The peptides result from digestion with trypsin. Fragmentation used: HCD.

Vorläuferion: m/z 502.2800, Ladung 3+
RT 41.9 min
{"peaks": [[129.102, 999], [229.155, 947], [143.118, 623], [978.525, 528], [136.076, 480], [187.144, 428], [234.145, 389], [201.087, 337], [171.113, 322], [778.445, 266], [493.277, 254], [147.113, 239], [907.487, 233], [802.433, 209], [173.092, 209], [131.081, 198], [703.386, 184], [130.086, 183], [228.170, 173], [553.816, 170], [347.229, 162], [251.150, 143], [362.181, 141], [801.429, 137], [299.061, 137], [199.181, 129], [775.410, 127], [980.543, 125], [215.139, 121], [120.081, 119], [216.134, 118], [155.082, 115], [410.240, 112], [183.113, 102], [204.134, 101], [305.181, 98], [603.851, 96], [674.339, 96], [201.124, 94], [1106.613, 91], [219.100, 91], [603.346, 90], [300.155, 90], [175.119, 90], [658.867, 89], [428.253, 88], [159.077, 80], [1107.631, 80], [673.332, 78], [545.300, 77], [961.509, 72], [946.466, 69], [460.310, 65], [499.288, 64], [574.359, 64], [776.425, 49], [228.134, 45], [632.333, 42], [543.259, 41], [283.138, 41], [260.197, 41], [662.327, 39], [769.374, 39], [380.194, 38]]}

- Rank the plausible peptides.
  VAEVKAEGFNLLSK, probability 90%

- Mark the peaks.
  147.113,y1
234.145,y2
347.229,y3
460.310,y4
574.359,y5
778.445,y7
907.487,y8
978.525,y9
1106.613,y10
553.816,y10^2
603.346,y11^2
703.386,y13^2
171.113,b2
300.155,b3
129.102,y1-H2O
130.086,y1-NH3
216.134,y2-H2O
961.509,y9-NH3
545.300,y10-NH3^2
658.867,y12-H2O^2
143.118,a2
428.253,AEVK internal
120.081,imm F
603.851,y11^2 13C

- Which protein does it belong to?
  Putative nucleotidyltransferase MAB21L1 (MAB21L1, Q13394), residues 200 to 213; the same sequence is also encoded elsewhere (other genes: 1).

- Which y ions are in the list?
  y1, y2, y3, y4, y5, y7, y8, y9, y10, y11 and y13.

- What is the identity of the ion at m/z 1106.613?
  m/z: 1106.613 | Ion: y10 | Description: the last 10 residues (KAEGFNLLSK), charge 1+

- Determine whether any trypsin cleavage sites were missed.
  It contains 1, located after K5.